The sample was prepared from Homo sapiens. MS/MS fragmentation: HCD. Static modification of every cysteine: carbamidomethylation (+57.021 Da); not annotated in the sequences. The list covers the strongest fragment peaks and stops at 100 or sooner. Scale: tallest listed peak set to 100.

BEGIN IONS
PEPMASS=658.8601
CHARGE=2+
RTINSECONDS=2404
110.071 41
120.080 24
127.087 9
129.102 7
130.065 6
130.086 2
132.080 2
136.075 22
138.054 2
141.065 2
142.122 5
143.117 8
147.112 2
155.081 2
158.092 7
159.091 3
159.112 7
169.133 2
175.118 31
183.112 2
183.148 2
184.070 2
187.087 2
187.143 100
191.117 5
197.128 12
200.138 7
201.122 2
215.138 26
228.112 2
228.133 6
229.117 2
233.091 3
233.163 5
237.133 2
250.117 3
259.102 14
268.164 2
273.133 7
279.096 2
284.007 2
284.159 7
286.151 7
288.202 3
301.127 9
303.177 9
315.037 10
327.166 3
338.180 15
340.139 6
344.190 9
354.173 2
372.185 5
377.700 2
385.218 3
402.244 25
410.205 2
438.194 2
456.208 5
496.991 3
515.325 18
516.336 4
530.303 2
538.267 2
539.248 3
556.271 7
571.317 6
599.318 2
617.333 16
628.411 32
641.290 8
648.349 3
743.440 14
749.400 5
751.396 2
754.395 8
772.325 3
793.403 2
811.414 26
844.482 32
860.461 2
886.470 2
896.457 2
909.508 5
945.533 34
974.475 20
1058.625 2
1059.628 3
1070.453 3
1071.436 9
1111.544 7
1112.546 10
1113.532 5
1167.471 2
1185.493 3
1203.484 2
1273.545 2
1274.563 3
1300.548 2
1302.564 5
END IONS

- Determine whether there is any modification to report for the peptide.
  None.

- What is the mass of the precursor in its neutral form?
  Take the m/z, subtract 1.00728, multiply what remains by 2, and you get 1315.706 Da.

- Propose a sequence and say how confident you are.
  GSNLTTDLIVQR, confident

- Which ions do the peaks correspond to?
  * 158.092 = y1-NH3
* 175.118 = y1
* 259.102 = b3
* 286.151 = y2-NH3
* 303.177 = y2
* 344.190 = a4
* 354.173 = b4-H2O
* 372.185 = b4
* 385.218 = y3-NH3
* 402.244 = y3
* 456.208 = b5-NH3
* 515.325 = y4
* 556.271 = b6-H2O
* 628.411 = y5
* 743.440 = y6
* 844.482 = y7
* 945.533 = y8
* 1058.625 = y9
* 1059.628 = y9 iso1